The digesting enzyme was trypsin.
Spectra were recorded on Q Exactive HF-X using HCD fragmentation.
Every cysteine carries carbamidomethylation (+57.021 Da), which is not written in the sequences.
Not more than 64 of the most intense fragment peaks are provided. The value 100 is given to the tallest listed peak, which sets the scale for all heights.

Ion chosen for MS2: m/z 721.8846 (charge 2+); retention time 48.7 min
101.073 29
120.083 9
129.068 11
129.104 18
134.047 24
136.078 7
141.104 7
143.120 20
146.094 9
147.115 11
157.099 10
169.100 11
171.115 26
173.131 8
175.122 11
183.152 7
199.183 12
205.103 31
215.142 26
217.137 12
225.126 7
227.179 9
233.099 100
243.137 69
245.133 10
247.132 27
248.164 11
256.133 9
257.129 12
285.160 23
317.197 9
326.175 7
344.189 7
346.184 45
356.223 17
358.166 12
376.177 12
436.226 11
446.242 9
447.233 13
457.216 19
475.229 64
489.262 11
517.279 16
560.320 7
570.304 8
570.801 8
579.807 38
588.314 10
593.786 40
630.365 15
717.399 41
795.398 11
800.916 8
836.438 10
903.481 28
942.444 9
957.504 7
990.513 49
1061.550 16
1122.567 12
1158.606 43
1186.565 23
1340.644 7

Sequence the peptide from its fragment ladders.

Precursor m/z = 721.8846, charge = 2+, neutral mass = 1441.755 Da.

y series, C-terminal end first, starting from the mass of water plus a proton (19.018):
y1 175.122: +156.104 = R
y3 317.197: +142.075 = a mass that would fit A + A
y4 446.242: +129.045 = E
y5 517.279: +71.037 = A
y6 630.365: +113.086 = L/I
y7 717.399: +87.034 = S
y8 903.481: +186.082 = W
y9 990.513: +87.032 = S
y10 1061.550: +71.037 = A
y11 1158.606: +97.056 = P
Gap between the last y ion and the whole peptide (MH+): 284.16 = a gap consistent with Q + R

b ladder, read from the N-terminal end, beginning with a proton (1.007):
b2 171.115: +170.108 = a gap consistent with A + V, or G + L/I
b3 285.160: +114.045 = N

From these steps alone: [170.108]NPASWSLAE[142.075]R. L is written for L/I.

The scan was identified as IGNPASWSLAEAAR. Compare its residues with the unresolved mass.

- IG: calculated 170.106, observed 170.108
- AA: calculated 142.074, observed 142.075
Calculated mass 1441.731 Da; observed 1441.755 Da.

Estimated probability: 99%
Peaks accounted for: 143.120 = a2, 171.115 = b2, 175.122 = y1, 256.133 = int PAS, 285.160 = b3, 317.197 = y3, 436.226 = b5-17, 446.242 = y4, 517.279 = y5, 570.801 = y11-18^2, 579.807 = y11^2, 630.365 = y6, 717.399 = y7, 903.481 = y8, 990.513 = y9, 1061.550 = y10, 1158.606 = y11